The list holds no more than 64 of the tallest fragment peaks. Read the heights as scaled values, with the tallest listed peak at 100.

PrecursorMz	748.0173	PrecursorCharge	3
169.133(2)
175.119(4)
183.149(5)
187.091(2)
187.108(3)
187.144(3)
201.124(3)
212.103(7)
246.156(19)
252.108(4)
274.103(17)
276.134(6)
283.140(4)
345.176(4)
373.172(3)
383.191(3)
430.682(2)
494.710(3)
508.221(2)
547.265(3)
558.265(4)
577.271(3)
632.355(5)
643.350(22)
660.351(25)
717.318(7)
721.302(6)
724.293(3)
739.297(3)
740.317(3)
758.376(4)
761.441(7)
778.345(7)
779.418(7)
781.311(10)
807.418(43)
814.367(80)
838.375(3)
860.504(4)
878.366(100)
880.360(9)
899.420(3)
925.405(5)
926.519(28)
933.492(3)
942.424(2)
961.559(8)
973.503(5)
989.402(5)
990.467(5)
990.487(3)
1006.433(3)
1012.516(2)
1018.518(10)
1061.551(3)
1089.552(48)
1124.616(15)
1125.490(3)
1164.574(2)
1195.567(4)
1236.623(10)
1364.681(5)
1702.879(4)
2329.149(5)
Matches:
- VFYHLFPNAFQPGSEM[+15.9949]DAR, probability 0.99
Precursor mass error: -0.6 ppm; Share of listed intensity explained: 68%; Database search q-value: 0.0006; Order not shown by the fragments: V1-H4, P7-N8, S14-E15, M16-D17
Interpreted peaks:
mz,ion
175.119,y1
246.156,y2
508.221,y4
724.293,y6
781.311,y7
878.366,y8
1006.433,y9
547.265,b4
660.351,b5
807.418,b6
1018.518,b8
1089.552,b9
1236.623,b10
1364.681,b11
717.318,y7-CH4SO
814.367,y8-CH4SO
430.682,y8-H2O 2+
942.424,y9-CH4SO
989.402,y9-NH3
494.710,y9-H2O 2+
632.355,a5
1061.551,a9
212.103,internal PN
274.103,internal GSE
276.134,internal FQ
283.140,internal PNA
558.265,internal PNAFQ

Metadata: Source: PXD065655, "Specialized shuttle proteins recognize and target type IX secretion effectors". The sample was taken from Flavobacterium johnsoniae. Peptides were generated by digestion with trypsin. Mass spectrometer: Q Exactive Plus. Fragment m/z values are singly charged equivalents where a charge could be assigned, and as recorded otherwise.